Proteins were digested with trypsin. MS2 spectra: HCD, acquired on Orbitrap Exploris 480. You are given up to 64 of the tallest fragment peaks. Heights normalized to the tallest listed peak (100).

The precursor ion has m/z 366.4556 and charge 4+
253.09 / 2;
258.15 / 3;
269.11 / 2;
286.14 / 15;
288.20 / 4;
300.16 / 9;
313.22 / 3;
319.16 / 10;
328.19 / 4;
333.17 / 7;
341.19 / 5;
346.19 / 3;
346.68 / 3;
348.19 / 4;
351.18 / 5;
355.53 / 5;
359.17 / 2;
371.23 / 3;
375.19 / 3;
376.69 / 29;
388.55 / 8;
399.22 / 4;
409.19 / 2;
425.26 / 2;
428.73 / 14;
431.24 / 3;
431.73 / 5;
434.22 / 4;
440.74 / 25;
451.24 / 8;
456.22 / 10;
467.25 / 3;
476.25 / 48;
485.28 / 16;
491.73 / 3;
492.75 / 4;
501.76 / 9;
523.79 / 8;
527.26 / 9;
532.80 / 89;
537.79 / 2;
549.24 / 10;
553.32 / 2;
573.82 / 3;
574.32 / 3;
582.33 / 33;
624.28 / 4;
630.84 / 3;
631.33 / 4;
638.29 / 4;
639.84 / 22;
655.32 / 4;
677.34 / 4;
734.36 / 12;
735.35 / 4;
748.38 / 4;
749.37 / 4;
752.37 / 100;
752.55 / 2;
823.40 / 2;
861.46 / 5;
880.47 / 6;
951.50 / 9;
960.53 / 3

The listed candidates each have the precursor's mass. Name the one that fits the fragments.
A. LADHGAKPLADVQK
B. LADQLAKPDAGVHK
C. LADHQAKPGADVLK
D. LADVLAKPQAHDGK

It is D, LADVLAKPQAHDGK. Matching the b and y ions to the spectrum gives 4 for A, 4 for B, 6 for C and 17 for D.

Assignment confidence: 0.99
Labelled peaks:
y7 752.37
y10++ 532.80
y9++ 476.25
y11++ 582.33
y7++ 376.69
y8++ 440.74
y12++ 639.84
int ADV 286.14
y7-H2O 734.36
y4 456.22
y3 319.16
int PQAHD 549.24
y5 527.26
y9 951.50
b3 300.16
y10-H2O++ 523.79
y11+++ 388.55
y8 880.47
y10+++ 355.53
y8-H2O++ 431.73
b4 399.22
y6-NH3 638.29
y6 655.32
int DVL 328.19
int PQAH 434.22
y12-NH3++ 631.33
y11-NH3++ 13C 574.32
y12-H2O++ 630.84
int LAK 313.22
y9-H2O++ 467.25
y11-NH3++ 573.82
int HD 253.09